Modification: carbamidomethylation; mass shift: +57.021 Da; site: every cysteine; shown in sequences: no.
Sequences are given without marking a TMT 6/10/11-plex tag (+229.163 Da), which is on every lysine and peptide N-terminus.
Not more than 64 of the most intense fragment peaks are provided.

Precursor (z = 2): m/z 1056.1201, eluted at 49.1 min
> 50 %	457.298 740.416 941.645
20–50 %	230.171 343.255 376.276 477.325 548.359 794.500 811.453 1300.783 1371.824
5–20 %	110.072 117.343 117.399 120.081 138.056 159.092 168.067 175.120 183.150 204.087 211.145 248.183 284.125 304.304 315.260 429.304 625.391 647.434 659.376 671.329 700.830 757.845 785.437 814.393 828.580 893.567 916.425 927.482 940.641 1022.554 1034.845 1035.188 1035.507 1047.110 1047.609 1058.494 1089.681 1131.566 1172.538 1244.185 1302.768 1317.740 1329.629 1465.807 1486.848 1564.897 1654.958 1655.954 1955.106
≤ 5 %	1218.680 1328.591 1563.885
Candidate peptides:
* LNPADAPNPVVFVATK (prob. 0.99)
PTMs: only the fixed ones | Elemental formula: C92[13C]8H161N21[15N]2O26 | Precursor mass error: +3.0 ppm | Matched intensity: 62% | Bond coverage: 12 of 15 | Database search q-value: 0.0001 | Protein match: Metastasis-associated gene family, member 2 (Mta2, B2GV01) | Protein positions: 596-611 | Residues whose order the peaks leave open: P3-A4, P7-N8, P9-V10
Fragment assignments:
* 740.416 = b5
* 457.298 = b2
* 230.171 = tag ion
* 811.453 = b6
* 376.276 = y1
* 1371.824 = y11
* 343.255 = b1
* 1300.783 = y10
* 548.359 = y3
* 794.500 = y5
* 477.325 = y2
* 1089.681 = y8
* 1022.554 = b8
* 1047.609 = precursor-NH3++
* 315.260 = a1
* 893.567 = y6
* 647.434 = y4
* 284.125 = internal PAD
* 625.391 = b4
* 1317.740 = b11
* 1047.110 = precursor-H2O++
* 120.081 = F immonium
* 429.304 = a2
* 1486.848 = y12
* 1564.897 = b13 13C
* 1563.885 = b13
* 1218.680 = b10

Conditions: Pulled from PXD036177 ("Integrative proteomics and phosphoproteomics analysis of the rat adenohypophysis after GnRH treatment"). The analysed material came from Rattus norvegicus. Experimental condition: material: adenohypophysis; multiplexed conditions: negative control and GnRH (gonadorelin) treated. Cleaved with trypsin. MS/MS on Q Exactive HF, fragmentation by HCD.